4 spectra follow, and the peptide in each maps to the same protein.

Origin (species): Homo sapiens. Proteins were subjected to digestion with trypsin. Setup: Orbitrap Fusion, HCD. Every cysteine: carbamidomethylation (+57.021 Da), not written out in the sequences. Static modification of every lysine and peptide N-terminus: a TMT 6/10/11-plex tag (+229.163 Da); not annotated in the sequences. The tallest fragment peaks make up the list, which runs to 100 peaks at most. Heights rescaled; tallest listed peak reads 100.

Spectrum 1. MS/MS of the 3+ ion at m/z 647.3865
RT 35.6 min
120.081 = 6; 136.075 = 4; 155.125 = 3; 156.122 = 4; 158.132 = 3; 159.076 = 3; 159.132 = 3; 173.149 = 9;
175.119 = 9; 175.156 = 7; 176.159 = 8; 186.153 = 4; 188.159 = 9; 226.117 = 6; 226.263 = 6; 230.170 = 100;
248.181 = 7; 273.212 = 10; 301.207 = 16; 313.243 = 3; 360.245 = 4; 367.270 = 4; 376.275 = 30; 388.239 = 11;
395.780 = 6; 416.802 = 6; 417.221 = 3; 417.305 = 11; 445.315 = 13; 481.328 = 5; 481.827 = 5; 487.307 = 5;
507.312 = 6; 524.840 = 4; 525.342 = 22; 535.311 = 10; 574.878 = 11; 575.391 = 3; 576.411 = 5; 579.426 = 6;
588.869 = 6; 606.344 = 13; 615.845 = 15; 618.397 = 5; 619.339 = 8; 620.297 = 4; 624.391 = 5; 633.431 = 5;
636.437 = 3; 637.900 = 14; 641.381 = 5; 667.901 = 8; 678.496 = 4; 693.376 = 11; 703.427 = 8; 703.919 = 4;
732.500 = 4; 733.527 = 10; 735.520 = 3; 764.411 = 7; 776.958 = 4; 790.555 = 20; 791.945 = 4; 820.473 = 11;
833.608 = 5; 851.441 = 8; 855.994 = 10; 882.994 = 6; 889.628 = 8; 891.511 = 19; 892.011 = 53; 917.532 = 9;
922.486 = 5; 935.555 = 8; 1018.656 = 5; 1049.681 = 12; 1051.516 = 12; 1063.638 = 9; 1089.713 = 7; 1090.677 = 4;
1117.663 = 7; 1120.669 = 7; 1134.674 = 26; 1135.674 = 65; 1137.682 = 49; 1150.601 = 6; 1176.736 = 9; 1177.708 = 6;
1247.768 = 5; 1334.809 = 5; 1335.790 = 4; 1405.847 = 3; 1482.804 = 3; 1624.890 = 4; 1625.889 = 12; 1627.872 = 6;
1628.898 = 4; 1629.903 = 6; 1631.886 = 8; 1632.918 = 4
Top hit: ASFASASAEVGKK [secure]
Interpreted peaks: 120.081 -> immonium F, 230.170 -> whole tag, 273.212 -> a1+, 301.207 -> b1+, 360.245 -> a2+, 367.270 -> y2++, 376.275 -> y1+, 388.239 -> b2+, 395.780 -> y3++, 445.315 -> y4++, 507.312 -> a3+, 535.311 -> b3+, 588.869 -> y7++, 606.344 -> b4+, 624.391 -> y8++, 641.381 -> parent-H2O+++, 667.901 -> y9++, 693.376 -> b5+, 703.427 -> y10++, 733.527 -> y2+, 764.411 -> b6+, 776.958 -> y11++, 790.555 -> y3+, 820.473 -> y12++, 851.441 -> b7+, 889.628 -> y4+, 922.486 -> b8+, 1018.656 -> y5+, 1051.516 -> b9+, 1089.713 -> y6+, 1150.601 -> b10+, 1176.736 -> y7+, 1247.768 -> y8+, 1334.809 -> y9+, 1405.847 -> y10+

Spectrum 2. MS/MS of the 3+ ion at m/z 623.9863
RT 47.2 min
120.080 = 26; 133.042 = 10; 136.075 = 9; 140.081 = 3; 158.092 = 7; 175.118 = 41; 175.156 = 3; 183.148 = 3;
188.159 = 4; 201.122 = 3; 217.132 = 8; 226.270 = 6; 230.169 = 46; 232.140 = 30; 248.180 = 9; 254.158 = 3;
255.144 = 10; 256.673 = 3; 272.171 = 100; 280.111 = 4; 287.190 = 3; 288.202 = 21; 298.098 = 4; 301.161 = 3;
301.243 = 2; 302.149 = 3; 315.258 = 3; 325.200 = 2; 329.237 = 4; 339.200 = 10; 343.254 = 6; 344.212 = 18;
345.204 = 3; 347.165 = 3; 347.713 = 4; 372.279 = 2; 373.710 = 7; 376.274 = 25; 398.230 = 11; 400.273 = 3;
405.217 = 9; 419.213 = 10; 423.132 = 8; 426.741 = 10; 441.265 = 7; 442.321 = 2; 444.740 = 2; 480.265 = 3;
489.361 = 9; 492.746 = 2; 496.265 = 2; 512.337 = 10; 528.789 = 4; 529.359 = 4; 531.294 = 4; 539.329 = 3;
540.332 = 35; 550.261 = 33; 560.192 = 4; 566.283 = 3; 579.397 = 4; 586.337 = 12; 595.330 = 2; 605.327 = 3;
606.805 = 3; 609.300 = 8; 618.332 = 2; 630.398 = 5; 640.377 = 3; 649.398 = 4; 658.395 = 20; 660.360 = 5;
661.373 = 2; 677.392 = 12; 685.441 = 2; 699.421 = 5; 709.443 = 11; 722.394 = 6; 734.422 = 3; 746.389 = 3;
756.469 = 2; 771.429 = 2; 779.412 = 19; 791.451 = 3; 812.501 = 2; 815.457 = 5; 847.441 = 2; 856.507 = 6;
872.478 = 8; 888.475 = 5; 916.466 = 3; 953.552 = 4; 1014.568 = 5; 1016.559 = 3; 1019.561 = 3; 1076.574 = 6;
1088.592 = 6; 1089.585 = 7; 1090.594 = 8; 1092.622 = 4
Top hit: NPVHCFDLASLDPR [secure]
Interpreted peaks: 120.080 -> immonium F, 133.042 -> immonium C(cam), 158.092 -> y1-NH3+, 175.118 -> y1+, 230.169 -> whole tag, 254.158 -> y2-H2O+, 255.144 -> y2-NH3+, 272.171 -> y2+, 339.200 -> b4++, 344.212 -> b1+, 419.213 -> b5++, 423.132 -> int(CFD), 441.265 -> b2+, 492.746 -> b6++, 512.337 -> a3+, 540.332 -> b3+, 550.261 -> b7++, 560.192 -> int(HCFD), 606.805 -> b8++, 649.398 -> a4+, 660.360 -> b4-NH3+, 677.392 -> b4+, 771.429 -> y7+

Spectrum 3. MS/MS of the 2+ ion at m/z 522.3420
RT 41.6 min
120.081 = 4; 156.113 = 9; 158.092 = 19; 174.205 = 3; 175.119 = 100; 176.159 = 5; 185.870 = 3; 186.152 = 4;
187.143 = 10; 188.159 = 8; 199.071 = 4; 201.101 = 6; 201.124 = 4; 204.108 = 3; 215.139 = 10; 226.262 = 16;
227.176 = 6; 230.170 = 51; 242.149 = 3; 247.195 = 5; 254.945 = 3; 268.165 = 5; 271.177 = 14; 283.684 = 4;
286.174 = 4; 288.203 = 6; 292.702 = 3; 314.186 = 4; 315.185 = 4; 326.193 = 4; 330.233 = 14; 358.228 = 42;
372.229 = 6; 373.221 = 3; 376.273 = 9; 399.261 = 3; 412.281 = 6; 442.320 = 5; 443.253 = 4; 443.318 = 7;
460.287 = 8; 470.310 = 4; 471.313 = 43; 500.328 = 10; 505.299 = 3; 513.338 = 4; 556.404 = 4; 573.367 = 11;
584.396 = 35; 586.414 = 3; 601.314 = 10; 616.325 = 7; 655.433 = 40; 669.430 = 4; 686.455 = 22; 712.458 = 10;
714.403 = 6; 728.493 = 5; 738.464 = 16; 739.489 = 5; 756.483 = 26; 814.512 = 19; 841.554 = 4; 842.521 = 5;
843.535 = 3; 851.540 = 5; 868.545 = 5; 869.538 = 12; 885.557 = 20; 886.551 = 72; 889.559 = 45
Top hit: QLLATLR [secure]
Interpreted peaks: 158.092 -> y1-NH3+, 175.119 -> y1+, 187.143 -> int(TL-CO), 215.139 -> int(TL), 227.176 -> int(LL), 230.170 -> whole tag, 268.165 -> int(LAT-H2O), 271.177 -> y2-NH3+, 286.174 -> int(LAT), 288.203 -> y2+, 330.233 -> a1+, 358.228 -> b1+, 399.261 -> int(LLAT), 443.318 -> a2+, 460.287 -> y4+, 471.313 -> b2+, 513.338 -> parent-H2O++, 556.404 -> a3+, 573.367 -> y5+, 584.396 -> b3+, 655.433 -> b4+, 669.430 -> y6-NH3+, 686.455 -> y6+, 738.464 -> b5-H2O+, 756.483 -> b5+

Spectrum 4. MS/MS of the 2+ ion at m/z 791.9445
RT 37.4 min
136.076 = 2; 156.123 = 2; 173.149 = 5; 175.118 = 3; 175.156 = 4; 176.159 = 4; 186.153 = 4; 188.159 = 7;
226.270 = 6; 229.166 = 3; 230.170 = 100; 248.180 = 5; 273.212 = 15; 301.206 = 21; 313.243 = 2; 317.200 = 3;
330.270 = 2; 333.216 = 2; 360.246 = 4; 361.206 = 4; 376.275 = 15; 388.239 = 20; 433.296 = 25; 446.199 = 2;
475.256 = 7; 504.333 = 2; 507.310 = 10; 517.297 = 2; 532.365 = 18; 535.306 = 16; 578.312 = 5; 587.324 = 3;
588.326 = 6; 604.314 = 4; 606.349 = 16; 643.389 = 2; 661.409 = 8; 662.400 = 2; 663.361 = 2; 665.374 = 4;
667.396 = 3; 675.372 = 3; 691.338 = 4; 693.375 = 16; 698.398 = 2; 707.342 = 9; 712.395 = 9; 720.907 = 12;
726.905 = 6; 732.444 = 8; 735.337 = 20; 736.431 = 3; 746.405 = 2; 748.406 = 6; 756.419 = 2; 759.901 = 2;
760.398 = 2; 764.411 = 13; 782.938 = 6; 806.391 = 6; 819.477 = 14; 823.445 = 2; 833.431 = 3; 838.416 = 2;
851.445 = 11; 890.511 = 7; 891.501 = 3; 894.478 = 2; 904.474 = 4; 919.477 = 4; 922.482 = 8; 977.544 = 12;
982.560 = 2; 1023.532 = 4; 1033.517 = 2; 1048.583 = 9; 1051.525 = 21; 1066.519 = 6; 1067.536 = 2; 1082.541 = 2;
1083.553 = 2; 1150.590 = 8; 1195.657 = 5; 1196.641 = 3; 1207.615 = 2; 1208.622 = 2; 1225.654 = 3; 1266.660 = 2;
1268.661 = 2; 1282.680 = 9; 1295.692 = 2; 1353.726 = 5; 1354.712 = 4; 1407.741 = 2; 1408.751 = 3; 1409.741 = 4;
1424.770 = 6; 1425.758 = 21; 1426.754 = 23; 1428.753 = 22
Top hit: ASFASASAEVGK [secure]
Interpreted peaks: 230.170 -> whole tag, 273.212 -> a1+, 301.206 -> b1+, 360.246 -> a2+, 376.275 -> y1+, 388.239 -> b2+, 433.296 -> y2+, 507.310 -> a3+, 517.297 -> b3-H2O+, 532.365 -> y3+, 535.306 -> b3+, 606.349 -> b4+, 661.409 -> y4+, 675.372 -> b5-H2O+, 693.375 -> b5+, 732.444 -> y5+, 746.405 -> b6-H2O+, 764.411 -> b6+, 782.938 -> parent-H2O++, 819.477 -> y6+, 823.445 -> a7+, 833.431 -> b7-H2O+, 851.445 -> b7+, 890.511 -> y7+, 904.474 -> b8-H2O+, 922.482 -> b8+, 977.544 -> y8+, 1023.532 -> a9+, 1033.517 -> b9-H2O+, 1048.583 -> y9+, 1051.525 -> b9+, 1150.590 -> b10+, 1195.657 -> y10+, 1207.615 -> b11+, 1208.622 -> b11+ 13C, 1282.680 -> y11+

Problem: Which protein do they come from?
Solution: Ribosomal RNA-processing protein 8 (RRP8, O43159).

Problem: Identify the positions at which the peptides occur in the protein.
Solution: QLLATLR (39-45), ASFASASAEVGK (79-90), ASFASASAEVGKK (79-91), NPVHCFDLASLDPR (328-341).

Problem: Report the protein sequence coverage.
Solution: Coverage by residue: 34 of 456 (7%).